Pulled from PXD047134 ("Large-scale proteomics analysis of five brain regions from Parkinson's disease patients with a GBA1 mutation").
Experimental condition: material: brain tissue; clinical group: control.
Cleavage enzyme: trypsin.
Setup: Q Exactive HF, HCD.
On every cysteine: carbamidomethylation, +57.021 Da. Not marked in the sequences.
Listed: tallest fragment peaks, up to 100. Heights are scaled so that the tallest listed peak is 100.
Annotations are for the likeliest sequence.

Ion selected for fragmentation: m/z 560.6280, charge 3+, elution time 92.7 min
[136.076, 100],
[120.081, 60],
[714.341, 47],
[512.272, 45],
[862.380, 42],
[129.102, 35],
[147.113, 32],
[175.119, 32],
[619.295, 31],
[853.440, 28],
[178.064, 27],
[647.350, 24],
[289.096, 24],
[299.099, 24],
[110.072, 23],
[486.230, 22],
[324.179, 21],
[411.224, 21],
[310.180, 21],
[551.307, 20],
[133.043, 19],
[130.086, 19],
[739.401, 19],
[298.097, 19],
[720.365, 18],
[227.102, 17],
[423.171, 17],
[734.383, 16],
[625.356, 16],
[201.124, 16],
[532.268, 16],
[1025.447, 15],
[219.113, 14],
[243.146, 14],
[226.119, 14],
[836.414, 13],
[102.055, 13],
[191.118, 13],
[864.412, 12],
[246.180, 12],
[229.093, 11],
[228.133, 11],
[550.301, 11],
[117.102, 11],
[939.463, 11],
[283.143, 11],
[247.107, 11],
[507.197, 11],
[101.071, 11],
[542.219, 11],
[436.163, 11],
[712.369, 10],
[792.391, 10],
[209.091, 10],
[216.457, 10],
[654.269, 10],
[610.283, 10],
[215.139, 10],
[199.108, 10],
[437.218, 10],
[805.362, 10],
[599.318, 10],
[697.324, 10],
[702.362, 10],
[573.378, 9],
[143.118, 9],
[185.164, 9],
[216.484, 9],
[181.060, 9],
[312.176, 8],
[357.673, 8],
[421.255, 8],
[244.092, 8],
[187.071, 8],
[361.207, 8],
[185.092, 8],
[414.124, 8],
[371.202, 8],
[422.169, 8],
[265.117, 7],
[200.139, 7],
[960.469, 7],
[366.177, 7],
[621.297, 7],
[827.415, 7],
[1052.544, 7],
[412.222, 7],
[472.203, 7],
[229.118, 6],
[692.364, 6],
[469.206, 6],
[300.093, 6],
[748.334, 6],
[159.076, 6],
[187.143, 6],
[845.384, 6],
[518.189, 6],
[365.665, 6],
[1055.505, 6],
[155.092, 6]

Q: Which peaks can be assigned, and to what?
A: {"immonium Q": 101.07, "y1-H2O": 129.10, "y1-NH3": 130.09, "immonium Y": 136.08, "y1": 147.11, "b2-NH3": 226.12, "b2": 243.15, "y2": 310.18, "b6(2+)": 357.67, "b3": 371.20, "y3": 411.22, "b4-NH3": 469.21, "int(QDLD)": 472.20, "b4": 486.23, "y4": 512.27, "y9-H2O(2+)": 532.27, "b5": 599.32, "y5": 625.36, "b6-NH3": 697.32, "b6": 714.34, "y6": 739.40, "b7": 827.42, "y7-NH3": 836.41, "y7": 853.44, "b9": 1055.51}

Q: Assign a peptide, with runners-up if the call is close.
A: NKQDLDINNITTYK, probability 99%
Probable co-eluting peptide: CQFAFYGGESGYHR [z=3] - y1 175.12, b2 289.10, y2 312.18, b3 436.16, y5 619.30, b5 654.27, y6 748.33, y7 805.36, y8 862.38, y9 1025.45